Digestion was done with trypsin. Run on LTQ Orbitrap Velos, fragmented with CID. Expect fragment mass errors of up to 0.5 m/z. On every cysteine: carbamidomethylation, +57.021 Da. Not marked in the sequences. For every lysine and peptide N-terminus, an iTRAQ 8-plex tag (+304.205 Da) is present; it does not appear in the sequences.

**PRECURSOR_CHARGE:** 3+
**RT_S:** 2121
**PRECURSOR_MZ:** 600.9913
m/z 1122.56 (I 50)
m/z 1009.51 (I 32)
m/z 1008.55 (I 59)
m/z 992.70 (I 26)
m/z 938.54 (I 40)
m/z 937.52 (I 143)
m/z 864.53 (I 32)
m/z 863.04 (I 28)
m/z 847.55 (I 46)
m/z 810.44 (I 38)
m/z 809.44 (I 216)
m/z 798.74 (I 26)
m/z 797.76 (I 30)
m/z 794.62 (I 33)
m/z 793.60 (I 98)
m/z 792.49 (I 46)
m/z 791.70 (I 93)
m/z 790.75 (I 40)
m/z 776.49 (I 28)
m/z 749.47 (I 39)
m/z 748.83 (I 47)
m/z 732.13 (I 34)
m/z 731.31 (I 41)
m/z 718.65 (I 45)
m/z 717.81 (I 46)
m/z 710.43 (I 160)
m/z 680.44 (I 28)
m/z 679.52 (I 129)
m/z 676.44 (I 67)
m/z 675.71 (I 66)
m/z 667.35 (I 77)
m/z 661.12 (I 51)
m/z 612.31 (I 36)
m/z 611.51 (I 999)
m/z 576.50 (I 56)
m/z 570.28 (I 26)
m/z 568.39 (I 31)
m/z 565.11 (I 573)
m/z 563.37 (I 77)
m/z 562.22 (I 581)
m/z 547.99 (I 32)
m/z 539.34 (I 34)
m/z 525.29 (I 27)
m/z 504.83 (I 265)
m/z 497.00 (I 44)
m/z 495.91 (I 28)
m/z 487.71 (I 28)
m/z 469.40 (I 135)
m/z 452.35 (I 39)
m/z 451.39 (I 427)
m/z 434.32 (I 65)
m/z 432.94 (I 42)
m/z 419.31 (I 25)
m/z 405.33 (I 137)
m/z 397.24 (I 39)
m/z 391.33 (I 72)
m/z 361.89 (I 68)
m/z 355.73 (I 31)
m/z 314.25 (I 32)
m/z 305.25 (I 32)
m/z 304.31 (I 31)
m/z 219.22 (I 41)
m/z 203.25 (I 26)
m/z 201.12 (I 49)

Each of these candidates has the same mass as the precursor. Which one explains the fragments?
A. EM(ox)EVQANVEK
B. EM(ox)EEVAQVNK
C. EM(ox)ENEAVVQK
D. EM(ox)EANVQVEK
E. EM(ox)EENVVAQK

A, peptide EM(ox)EVQANVEK.

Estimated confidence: 0.99
Peak assignments:
611.51	b8^2
562.22	b7^2
451.39	y1
504.83	b6^2
809.44	b4
710.43	b3
937.52	b5
405.33	b4^2
469.40	b5^2
679.52	y3
793.60	y4
1008.55	b6
1122.56	b7
847.55	y5-NH3
497.00	y6^2
432.94	y5^2
938.54	b5 isotope
452.35	y1 isotope
810.44	b4 isotope
794.62	y4 isotope
1009.51	b6 isotope
864.53	y5
776.49	y4-NH3
680.44	y3 isotope
992.70	y6